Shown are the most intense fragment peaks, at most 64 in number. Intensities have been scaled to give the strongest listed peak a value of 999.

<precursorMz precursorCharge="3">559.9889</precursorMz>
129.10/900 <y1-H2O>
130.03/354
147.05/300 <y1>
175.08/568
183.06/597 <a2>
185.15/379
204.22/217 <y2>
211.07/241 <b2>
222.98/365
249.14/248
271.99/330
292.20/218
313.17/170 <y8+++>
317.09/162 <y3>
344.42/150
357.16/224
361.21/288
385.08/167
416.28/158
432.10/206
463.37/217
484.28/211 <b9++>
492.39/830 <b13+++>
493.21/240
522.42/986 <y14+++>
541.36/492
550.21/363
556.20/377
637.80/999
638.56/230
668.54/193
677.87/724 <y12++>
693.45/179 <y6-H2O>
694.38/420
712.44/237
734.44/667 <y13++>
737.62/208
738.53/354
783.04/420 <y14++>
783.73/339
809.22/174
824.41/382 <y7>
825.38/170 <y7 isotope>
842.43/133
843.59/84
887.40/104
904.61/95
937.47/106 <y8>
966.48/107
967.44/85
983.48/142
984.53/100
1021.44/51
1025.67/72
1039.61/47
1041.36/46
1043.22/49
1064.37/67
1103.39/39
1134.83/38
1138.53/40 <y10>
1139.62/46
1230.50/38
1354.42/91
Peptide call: IPLTDNSLIEKHLGK (confidence 50%); else IPLTDNSLIEKHIGK (confidence 50%)
I/L variants: identical fragment masses.

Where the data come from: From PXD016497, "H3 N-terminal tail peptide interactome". This sample is of Xenopus laevis origin. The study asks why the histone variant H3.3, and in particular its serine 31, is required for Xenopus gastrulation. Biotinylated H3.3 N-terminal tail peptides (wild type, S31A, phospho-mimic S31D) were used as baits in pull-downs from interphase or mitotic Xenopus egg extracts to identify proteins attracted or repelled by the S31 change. Recorded for this sample: material: egg extract; extract: biotinylated H3.3 N-terminal tail peptide pull-down, streptavidin beads. Digestion protease: trypsin. How were the spectra acquired? On Orbitrap Fusion, using HCD. Fragment m/z values are accurate only to about 0.5.